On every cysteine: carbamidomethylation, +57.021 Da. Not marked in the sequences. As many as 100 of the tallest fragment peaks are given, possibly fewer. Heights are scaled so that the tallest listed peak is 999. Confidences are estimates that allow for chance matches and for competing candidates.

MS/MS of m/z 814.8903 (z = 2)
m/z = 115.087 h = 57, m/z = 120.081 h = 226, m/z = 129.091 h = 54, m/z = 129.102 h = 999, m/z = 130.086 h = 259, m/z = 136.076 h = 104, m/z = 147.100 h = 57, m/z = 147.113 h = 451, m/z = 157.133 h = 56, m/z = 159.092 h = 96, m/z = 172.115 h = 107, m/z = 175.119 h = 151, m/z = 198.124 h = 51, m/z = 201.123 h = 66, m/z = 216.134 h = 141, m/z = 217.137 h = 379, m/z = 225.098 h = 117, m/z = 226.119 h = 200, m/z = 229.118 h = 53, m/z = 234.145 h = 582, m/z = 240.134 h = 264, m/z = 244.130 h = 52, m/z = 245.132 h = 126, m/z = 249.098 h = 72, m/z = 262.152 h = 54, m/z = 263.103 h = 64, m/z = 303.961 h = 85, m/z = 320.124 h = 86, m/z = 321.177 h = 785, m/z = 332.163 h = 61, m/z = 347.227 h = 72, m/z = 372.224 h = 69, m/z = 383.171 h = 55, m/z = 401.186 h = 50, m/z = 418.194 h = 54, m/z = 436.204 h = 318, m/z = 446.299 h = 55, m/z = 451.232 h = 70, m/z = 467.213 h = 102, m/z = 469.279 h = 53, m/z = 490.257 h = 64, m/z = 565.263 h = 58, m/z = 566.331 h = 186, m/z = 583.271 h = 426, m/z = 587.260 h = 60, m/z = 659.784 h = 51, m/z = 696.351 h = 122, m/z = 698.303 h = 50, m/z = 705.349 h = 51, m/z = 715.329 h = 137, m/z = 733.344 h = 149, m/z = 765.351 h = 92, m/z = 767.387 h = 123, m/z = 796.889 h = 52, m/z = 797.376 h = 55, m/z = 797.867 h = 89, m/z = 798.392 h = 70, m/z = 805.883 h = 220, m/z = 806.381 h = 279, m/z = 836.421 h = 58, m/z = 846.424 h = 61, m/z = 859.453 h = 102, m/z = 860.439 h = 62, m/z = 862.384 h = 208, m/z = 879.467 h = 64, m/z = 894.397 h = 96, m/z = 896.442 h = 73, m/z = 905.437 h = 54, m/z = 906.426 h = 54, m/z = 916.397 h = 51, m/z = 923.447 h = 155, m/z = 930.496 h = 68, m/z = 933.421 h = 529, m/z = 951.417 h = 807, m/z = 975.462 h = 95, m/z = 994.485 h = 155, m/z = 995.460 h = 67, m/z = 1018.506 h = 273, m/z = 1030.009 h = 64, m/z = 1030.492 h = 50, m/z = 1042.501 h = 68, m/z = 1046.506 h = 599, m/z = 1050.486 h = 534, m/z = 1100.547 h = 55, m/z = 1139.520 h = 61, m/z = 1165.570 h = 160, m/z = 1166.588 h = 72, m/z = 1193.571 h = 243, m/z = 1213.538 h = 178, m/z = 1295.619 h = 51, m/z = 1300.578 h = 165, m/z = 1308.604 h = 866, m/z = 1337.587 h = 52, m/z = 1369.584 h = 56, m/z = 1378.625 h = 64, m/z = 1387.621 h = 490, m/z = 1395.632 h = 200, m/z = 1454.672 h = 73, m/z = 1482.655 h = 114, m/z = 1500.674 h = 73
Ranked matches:
1. WFRNEEAIFDSSK (prob. 0.99)
Mods: none
Molecular formula: C74H105N19O23
Theoretical neutral mass: 1627.7631 Da
Explained intensity: 55%
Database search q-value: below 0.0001
Organism: Mus musculus
Neutral mass: 1627.766 Da
Fragment ions:
- y1-H2O, 129.102
- b10, 1308.604
- y3, 321.177
- b8, 1046.506
- y2, 234.145
- b7, 933.421
- y1, 147.113
- y5, 583.271
- y4, 436.204
- p-NH3++, 806.381
- a8, 1018.506
- y1-NH3, 130.086
- b9, 1193.571
- immonium F, 120.081
- p-H2O++, 805.883
- b6, 862.384
- b11, 1395.632
- b5, 733.344
- y2-H2O, 216.134
- b5-H2O, 715.329
- y7, 767.387
- y6, 696.351
- b12, 1482.655
- b7++, 467.213
- immonium W, 159.092
- a12, 1454.672
- y8, 896.442
- int FD, 263.103
- b3, 490.257
- y10, 1139.520
- y5-H2O, 565.263
- y4-H2O, 418.194
- a5, 705.349
- y11, 1295.619
- b7-NH3, 916.397

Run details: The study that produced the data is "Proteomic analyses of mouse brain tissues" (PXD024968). The specimen is from Mus musculus. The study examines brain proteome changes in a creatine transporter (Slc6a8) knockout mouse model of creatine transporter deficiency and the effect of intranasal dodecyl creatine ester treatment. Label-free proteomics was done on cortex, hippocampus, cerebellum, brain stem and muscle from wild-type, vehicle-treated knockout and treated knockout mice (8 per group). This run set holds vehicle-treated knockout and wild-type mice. Protease for the digest: trypsin. Instrument: Q Exactive HF (fragmentation by HCD).